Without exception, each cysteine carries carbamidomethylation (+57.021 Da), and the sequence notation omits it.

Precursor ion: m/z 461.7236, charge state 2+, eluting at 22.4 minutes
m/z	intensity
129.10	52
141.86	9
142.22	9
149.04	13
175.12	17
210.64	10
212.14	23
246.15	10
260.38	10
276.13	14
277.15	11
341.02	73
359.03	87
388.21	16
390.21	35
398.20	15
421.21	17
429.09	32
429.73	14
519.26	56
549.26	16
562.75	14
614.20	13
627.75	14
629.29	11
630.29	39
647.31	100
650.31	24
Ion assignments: 175.12 y1 | 246.15 y2 | 390.21 y4 | 519.26 y5 | 647.31 y6 | 388.21 y7++ | 276.13 b2 | 629.29 y6-H2O | 630.29 y6-NH3 | 212.14 b2-CH4SO | 429.73 precursor-CH4SO++
Match: M(ox)KQEGSAR
Reliability: 99%
Modifications: oxidation on M1
Chemical formula: C35H63N13O14S
Calculated monoisotopic mass: 921.4338 Da
Precursor mass error: -1.3 ppm
Intensity explained: 45%
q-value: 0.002
Neutral mass: 921.433 Da
Residues the ladder does not order: G5-S6

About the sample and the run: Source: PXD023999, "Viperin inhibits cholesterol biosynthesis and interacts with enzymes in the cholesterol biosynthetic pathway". The sample analysed here came from Homo sapiens. The sample: strain: HEK293T; material: cells; genotype: 3x-FLAG empty vector; treatment: anti-FLAG pull-down; extract: anti-FLAG immunoprecipitation. The protease here was trypsin. Recorded with HCD fragmentation (instrument: Orbitrap Fusion).